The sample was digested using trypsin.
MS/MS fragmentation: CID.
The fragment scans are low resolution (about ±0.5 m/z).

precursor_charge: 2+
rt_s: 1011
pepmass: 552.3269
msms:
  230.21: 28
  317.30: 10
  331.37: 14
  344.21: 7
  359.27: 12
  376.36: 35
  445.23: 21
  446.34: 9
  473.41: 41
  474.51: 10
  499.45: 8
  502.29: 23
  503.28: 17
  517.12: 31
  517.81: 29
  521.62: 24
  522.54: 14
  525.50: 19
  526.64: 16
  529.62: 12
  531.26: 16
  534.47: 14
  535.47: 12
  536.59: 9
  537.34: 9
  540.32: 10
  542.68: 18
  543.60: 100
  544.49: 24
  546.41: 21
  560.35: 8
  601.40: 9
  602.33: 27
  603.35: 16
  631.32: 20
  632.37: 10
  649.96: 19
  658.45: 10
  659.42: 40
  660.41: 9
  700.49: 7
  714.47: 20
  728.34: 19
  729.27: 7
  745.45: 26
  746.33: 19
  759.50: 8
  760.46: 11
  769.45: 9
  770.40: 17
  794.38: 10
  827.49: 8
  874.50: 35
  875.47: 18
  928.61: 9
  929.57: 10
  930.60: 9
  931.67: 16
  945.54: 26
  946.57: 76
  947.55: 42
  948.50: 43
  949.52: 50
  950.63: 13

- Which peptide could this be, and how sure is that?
  * [TMT6plex]-ESGGAPK[TMT6plex], 98%

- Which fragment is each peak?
  b1: 359.27
y1: 376.36
y2: 473.41
y2 M+1: 474.51
b3: 503.28
parent-H2O^2: 543.60
b4: 560.35
y4: 601.40
b5: 631.32
b5 M+1: 632.37
y5: 658.45
a6: 700.49
b6: 728.34
b6 M+1: 729.27
y6: 745.45

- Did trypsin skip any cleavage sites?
  Zero.

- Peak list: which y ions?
  y1, y2, y4, y5 and y6.

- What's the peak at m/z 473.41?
  The peak at m/z 473.41 belongs to y2, i.e. the last 2 residues (PK), charge 1+.